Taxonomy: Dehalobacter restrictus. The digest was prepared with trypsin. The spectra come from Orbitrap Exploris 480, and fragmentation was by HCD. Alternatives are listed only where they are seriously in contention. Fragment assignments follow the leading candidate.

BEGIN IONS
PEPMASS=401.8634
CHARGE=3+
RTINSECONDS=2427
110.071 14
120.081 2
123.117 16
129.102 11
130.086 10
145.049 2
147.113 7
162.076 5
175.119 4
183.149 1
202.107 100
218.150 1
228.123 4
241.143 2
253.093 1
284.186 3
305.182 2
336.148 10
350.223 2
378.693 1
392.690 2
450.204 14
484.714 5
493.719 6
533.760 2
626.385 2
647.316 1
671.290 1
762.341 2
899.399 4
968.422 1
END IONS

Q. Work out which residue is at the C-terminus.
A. Residue: lysine (K).

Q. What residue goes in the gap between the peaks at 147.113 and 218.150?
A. A residue mass of 71.037, that of alanine (A), matches the observed gap of 71.037.

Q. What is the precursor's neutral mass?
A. 1202.568 Da, where the mass equals 3 times (m/z − 1.00728).

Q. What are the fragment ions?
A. 147.11 = y1 +K; 218.15 = y2 +A; 305.18 = y3 +S; 533.76 = y9^2+; 253.09 = b2 +HD; 671.29 = b5 +RFD; 336.15 = b5^2+; 392.69 = b6^2+ +L; 899.40 = b7 +D; 450.20 = b7^2+; 493.72 = b8^2+ +S; 129.10 = y1-H2O; 130.09 = y1-NH3; 968.42 = b8-H2O; 484.71 = b8-H2O^2+; 110.07 = imm H; 120.08 = imm F

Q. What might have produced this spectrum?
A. HDRFDLDSAK
Posterior probability: 99%

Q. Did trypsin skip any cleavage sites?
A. The missed-cleavage count is 1, with no cut after R3.

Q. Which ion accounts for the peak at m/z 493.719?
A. Ion: b8^2+. m/z: 493.719. Corresponds to the first 8 residues (HDRFDLDS), charge 2+.